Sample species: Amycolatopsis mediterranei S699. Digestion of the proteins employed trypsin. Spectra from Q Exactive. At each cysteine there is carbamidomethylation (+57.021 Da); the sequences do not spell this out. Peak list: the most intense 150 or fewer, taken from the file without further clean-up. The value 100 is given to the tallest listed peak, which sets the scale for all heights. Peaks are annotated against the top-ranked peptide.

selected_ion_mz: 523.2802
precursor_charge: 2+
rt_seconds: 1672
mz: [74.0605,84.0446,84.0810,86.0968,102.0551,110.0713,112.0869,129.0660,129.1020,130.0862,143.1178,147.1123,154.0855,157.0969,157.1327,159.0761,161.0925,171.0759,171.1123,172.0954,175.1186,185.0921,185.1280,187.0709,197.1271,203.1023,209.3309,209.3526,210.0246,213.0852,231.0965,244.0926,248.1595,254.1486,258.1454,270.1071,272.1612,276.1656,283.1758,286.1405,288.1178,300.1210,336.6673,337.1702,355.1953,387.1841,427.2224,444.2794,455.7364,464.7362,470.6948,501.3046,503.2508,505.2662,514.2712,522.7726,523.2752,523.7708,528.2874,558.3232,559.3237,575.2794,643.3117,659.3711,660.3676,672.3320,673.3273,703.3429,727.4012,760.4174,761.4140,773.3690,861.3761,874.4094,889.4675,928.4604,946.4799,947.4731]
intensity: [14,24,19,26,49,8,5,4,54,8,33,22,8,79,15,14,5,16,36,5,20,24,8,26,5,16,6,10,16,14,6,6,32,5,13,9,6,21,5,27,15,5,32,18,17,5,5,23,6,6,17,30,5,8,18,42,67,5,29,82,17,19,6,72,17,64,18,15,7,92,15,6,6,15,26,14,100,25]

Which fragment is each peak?
147.1123 y1 +K, 248.1595 y2 +T, 444.2794 y4 +PV, 501.3046 y5 +G, 558.3232 y6 +G, 659.3711 y7 +T, 760.4174 y8 +T, 889.4675 y9 +E, 946.4799 y10 +G, 157.0969 b2 +VG, 286.1405 b3 +E, 387.1841 b4 +T, 130.0862 y1-NH3, 464.7362 y10-H2O++, 129.1020 a2, 258.1454 a3, 514.2712 p-H2O++, 523.2752 p++, 159.0761 int. TG, 185.0921 int. TT-H2O, 187.0709 int. GE, 197.1271 int. PV, 203.1023 int. TT, 213.0852 int. ET-H2O, 231.0965 int. ET, 254.1486 int. GPV, 270.1071 int. GET-H2O, 288.1178 int. GET, 355.1953 int. GPVT, 74.0605 immonium T, 84.0446 immonium E-H2O, 84.0810 immonium K-NH3, 102.0551 immonium E, 559.3237 y6 iso1, 761.4140 y8 iso1

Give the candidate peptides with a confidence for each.
* VGETTGGPVTK | near certain

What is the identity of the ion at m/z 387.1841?
You are looking at b4 at m/z 387.1841, which corresponds to the first 4 residues (VGET), charge 1+.

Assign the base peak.
The m/z 946.4799 peak is y10, meaning the last 10 residues (GETTGGPVTK), charge 1+.